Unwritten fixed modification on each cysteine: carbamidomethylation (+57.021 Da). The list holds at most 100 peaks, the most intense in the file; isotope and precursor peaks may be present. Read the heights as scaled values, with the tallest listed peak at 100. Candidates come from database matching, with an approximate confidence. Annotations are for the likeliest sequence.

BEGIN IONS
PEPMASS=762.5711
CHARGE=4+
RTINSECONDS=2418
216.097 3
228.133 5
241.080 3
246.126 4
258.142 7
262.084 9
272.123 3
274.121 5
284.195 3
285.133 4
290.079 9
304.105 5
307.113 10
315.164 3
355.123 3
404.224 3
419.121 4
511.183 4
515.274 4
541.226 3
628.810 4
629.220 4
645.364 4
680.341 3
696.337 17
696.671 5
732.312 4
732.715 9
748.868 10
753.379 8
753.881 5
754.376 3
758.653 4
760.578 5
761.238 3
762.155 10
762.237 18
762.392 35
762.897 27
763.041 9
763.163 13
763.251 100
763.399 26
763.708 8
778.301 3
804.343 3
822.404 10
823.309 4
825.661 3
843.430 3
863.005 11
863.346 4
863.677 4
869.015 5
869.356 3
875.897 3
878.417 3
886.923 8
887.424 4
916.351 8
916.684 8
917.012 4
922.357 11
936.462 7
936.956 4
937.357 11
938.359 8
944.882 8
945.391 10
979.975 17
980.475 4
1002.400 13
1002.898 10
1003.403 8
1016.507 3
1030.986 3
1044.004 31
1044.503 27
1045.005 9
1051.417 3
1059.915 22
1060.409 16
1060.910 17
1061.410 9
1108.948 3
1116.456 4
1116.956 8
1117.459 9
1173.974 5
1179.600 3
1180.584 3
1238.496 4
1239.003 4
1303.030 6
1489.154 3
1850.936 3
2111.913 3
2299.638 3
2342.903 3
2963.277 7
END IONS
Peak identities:
mz,ion
823.309,y7
937.357,y8 +N
944.882,y16²⁺
1002.400,y17²⁺ +D
1059.915,y18²⁺ +D
1116.456,y19²⁺ +I
825.661,y21³⁺ +EN
284.195,b3 +GLL
938.359,y8 M+1
945.391,y16²⁺ M+1
1002.898,y17²⁺ M+1
1003.403,y17²⁺ M+2
1060.409,y18²⁺ M+1
1060.910,y18²⁺ M+2
1061.410,y18²⁺ M+3
1116.956,y19²⁺ M+1
1117.459,y19²⁺ M+2
Call: GLLCEENIDDCARGPHCLNGGQCMDR, probability 0.90
Mods: only the fixed ones
Calculated monoisotopic mass: 3046.2572 Da
Share of listed intensity explained: 19%
Protein match: Neurogenic locus notch homolog protein 2 (NOTCH2, Q04721)
Organism: Homo sapiens
Stretches of unproven order: G1-L3, C4-E5, E6-N7, C11-L18, G20-R26

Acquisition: This one is from Homo sapiens. Conditions of this sample: strain: MDA-MB-231; material: conditioned medium (secretome); method: SILAC, Q Exactive. Digestion enzyme: trypsin. Fragmented by HCD.